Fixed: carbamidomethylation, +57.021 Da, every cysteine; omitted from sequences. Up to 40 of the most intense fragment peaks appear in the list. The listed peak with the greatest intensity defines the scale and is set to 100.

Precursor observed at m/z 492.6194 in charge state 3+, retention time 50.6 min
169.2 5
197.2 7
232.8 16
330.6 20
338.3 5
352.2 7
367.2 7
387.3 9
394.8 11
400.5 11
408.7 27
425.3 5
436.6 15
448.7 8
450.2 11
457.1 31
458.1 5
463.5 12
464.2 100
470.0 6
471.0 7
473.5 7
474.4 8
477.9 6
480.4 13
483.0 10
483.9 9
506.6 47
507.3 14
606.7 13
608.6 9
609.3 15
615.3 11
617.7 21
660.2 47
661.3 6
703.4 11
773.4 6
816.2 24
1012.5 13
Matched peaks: 367.2 -> y3 +GER[+6.0201]; 464.2 -> y4 +P; 232.8 -> y4^2; 660.2 -> y6 +PV; 330.6 -> y6^2; 773.4 -> y7 +L; 387.3 -> y7^2; 436.6 -> y8^2 +V; 617.7 -> y11^2 +QHP; 703.4 -> b6; 816.2 -> b7 +L; 408.7 -> b7^2; 457.1 -> b8^2 +P; 1012.5 -> b9 +V; 506.6 -> b9^2; 448.7 -> b8-NH3^2 or b8-H2O^2; 609.3 -> y11-NH3^2 or y11-H2O^2; 661.3 -> y6 iso1
Possible identities:
1) LQQHPVLPVPGER[+6.0201], near certain
Modifications: a heavy SILAC label on R13; Cleavages seen: 7 of 12; Protein: Methionine--tRNA ligase, cytoplasmic (Mars1, Q68FL6); Protein positions: 254-266; Precursor neutral mass: 1474.836 Da; Residues the ladder does not order: L1-Q2, Q3-P5, G11-R13

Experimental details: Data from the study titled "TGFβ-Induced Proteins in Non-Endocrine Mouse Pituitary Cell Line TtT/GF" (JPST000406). The analysed material came from Mus musculus. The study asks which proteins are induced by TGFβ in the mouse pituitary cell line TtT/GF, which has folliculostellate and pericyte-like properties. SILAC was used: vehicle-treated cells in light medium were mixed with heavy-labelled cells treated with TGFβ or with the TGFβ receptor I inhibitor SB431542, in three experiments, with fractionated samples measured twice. The sample was digested using trypsin. Recorded on LTQ Orbitrap. Expect fragment mass errors of up to 0.5 m/z.